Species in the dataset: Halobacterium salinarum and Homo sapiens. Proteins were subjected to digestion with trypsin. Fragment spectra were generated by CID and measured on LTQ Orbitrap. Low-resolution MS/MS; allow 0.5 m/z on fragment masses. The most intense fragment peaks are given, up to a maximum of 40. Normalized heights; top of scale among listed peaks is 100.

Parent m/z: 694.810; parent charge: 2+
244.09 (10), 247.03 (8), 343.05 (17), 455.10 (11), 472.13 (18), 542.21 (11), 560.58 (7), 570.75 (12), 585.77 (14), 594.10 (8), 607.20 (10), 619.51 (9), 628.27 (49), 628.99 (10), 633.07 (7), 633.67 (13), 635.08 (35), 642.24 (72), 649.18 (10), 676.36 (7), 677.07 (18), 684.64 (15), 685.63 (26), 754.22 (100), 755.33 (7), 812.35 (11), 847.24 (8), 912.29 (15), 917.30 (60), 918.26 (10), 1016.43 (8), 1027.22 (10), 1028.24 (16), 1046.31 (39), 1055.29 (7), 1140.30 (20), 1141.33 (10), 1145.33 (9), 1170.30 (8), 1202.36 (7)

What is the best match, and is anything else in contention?
WGVEYPDAHDLS (99%)

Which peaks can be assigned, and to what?
244.09 (b2); 343.05 (b3); 455.10 (b4-NH3); 472.13 (b4); 542.21 (y5); 585.77 (b10^2); 607.20 (a5); 635.08 (b5); 642.24 (b11^2); 685.63 (p-H2O^2); 754.22 (y7); 755.33 (y7 iso1); 847.24 (b7); 917.30 (y8); 1028.24 (y9-H2O); 1046.31 (y9); 1055.29 (b9); 1145.33 (y10); 1170.30 (b10); 1202.36 (y11)

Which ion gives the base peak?
The ion observed at m/z 754.22 is y7. It represents the last 7 residues (PDAHDLS), charge 1+.